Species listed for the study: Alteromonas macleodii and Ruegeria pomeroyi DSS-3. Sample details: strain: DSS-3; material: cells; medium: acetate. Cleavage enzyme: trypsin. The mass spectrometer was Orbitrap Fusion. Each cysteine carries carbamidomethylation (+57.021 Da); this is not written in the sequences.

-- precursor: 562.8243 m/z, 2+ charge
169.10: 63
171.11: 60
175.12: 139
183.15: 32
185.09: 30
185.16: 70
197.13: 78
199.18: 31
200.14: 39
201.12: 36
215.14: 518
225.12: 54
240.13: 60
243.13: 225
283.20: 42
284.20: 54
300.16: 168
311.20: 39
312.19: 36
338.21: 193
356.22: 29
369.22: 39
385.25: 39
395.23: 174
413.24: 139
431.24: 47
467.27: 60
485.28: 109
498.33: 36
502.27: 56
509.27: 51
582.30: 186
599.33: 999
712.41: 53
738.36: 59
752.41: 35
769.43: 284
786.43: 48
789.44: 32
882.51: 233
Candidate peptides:
  EILGLPAAARN (0.99)
Mods: none | Calculated mass: 1123.6350 Da | Precursor error: -0.8 ppm | Intensity explained: 80% | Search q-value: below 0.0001 | Precursor neutral mass: 1123.634 Da
Peak annotations: 169.10 (PA internal) | 171.11 (LG internal) | 215.14 (a2) | 225.12 (b2-H2O) | 240.13 (PAA internal) | 243.13 (b2) | 284.20 (ILG internal) | 300.16 (y6²⁺) | 338.21 (b3-H2O) | 356.22 (b3) | 385.25 (a4) | 395.23 (b4-H2O) | 413.24 (b4) | 431.24 (y4) | 467.27 (PAAAR internal) | 502.27 (y5) | 582.30 (y6-NH3) | 599.33 (y6) | 712.41 (y7) | 752.41 (y8-NH3) | 769.43 (y8) | 882.51 (y9)